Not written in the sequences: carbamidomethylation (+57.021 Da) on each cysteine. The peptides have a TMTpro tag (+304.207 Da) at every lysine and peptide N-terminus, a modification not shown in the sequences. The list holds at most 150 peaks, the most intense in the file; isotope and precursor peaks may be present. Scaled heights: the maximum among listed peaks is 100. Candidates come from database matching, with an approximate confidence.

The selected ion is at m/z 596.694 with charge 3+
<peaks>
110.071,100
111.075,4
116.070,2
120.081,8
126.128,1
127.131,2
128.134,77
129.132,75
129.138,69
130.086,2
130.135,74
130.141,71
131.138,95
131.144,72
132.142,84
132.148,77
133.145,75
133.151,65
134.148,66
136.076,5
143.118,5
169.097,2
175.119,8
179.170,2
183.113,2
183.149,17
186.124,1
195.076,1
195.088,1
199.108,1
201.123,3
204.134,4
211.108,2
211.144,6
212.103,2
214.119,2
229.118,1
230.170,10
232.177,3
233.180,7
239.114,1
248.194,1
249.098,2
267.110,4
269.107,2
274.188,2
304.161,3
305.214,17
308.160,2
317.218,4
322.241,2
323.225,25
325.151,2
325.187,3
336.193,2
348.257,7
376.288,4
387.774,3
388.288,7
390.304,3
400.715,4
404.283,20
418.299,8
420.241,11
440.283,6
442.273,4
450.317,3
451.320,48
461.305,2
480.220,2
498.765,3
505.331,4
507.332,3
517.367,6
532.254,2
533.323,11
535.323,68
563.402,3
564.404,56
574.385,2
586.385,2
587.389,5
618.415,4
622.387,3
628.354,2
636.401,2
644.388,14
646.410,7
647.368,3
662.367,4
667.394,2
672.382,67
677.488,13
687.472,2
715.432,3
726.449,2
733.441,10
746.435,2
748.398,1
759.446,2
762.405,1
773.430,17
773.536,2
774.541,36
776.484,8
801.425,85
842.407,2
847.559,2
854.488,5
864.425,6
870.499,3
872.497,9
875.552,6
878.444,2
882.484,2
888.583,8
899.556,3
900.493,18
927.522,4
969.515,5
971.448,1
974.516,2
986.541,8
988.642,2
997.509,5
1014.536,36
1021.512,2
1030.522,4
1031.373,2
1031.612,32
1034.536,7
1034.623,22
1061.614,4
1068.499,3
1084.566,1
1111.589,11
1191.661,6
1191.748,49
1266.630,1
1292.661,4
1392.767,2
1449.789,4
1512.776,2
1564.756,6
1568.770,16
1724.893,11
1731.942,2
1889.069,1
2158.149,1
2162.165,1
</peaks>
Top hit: VMHEVNPILK, confident
Monoisotopic mass: 1787.0625 Da; Cleavages seen: 9 of 9; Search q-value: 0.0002; Source protein: Protocadherin-19 (Pcdh19, A0A0G2K8I5); Protein positions: 1118-1127; Organism: Rattus norvegicus; Precursor neutral mass: 1787.060 Da
Assignments: y1 (451.320), y2 (564.404), y3 (677.488), y4 (774.541), y4^2+ (387.774), y5 (888.583), b1 (404.283), b2 (535.323), b3 (672.382), b4 (801.425), b5 (900.493), b6 (1014.536), b7 (1111.589), b5-18 (882.484), b6-17 (997.509), b6-18^2+ (498.765), a1 (376.288), a2 (507.332), a3 (644.388), a4 (773.430), a5 (872.497), a6 (986.541), internal-PI-28 (183.149), internal-VN-28 (186.124), internal-EV-28 (201.123), internal-EV-18 (211.108), internal-PI (211.144), internal-NP (212.103), internal-VN (214.119), internal-EV (229.118), internal-HE-28 (239.114), internal-HE-18 (249.098), internal-HE (267.110), internal-MH (269.107), internal-NPI (325.187), internal-HEVN (480.220), imm. H (110.071), tag ion (305.214), reporter ion (126.128), reporter ion (127.131), reporter ion (128.134), reporter ion (129.132), reporter ion (129.138), reporter ion (130.135), reporter ion (130.141), reporter ion (131.138), reporter ion (131.144), reporter ion (132.142), reporter ion (132.148), reporter ion (133.145), reporter ion (133.151), reporter ion (134.148), imm. H isotope (111.075)

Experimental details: Material from Rattus norvegicus was analysed. The sample: material: hippocampus; time: aged (70 weeks old at start); tmt mix: ethanol gavage and water gavage rats; fraction: 10. The enzyme used for digestion was trypsin. Run on Q Exactive HF.